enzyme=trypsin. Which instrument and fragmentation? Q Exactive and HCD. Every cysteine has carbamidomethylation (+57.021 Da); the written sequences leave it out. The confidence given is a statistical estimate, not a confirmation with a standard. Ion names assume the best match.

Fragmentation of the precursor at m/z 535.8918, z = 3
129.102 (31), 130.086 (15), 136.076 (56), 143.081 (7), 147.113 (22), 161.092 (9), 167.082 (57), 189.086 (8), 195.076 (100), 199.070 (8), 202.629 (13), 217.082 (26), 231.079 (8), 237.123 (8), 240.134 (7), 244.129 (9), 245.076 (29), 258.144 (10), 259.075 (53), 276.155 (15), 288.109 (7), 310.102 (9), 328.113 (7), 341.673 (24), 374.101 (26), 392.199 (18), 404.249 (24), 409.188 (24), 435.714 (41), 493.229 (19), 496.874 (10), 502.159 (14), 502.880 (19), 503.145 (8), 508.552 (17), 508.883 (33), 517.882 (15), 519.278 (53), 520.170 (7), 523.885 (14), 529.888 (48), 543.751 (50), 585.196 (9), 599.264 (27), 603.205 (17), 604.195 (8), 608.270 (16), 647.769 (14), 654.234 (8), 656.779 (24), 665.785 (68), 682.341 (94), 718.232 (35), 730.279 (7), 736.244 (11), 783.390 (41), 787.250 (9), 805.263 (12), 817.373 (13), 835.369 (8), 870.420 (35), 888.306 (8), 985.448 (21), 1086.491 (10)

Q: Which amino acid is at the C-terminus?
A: K, lysine.

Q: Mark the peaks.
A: 147.11 is y1 +K | 276.16 is y2 +E | 404.25 is y3 +K | 202.63 is y3++ | 519.28 is y4 +D | 682.34 is y5 +Y | 341.67 is y5++ | 783.39 is y6 +T | 392.20 is y6++ | 870.42 is y7 +S | 435.71 is y7++ | 985.45 is y8 +D | 493.23 is y8++ | 1086.49 is y9 +T | 543.75 is y9++ | 608.27 is y10++ +E | 665.79 is y11++ +D | 520.17 is b4 | 736.24 is b6 +TD | 730.28 is b12++ | 129.10 is y1-H2O | 130.09 is y1-NH3 | 258.14 is y2-H2O | 599.26 is y10-H2O++ | 656.78 is y11-H2O++ | 259.08 is b2-NH3 | 374.10 is b3-NH3 | 502.16 is b4-H2O | 503.15 is b4-NH3 | 603.21 is b5-H2O | 604.20 is b5-NH3 | 718.23 is b6-H2O | 805.26 is b7-H2O | 529.89 is parent-H2O+++ | 161.09 is internal-ST-CO | 189.09 is internal-ST | 199.07 is internal-TD-H2O | 217.08 is internal-TD | 244.13 is internal-DK | 245.08 is internal-DE | 136.08 is imm Y

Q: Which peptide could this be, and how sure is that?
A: QM[+15.9949]DETDSTYDKEK
Assignment confidence: 99%

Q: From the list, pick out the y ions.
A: y1, y2, y3, y4, y5, y6, y7, y8, y9, y10 and y11.

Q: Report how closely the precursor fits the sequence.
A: The m/z should be 535.8910 in theory, so the error is +1.5 ppm.

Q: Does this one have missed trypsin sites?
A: The chain stayed uncut after K11, which makes 1.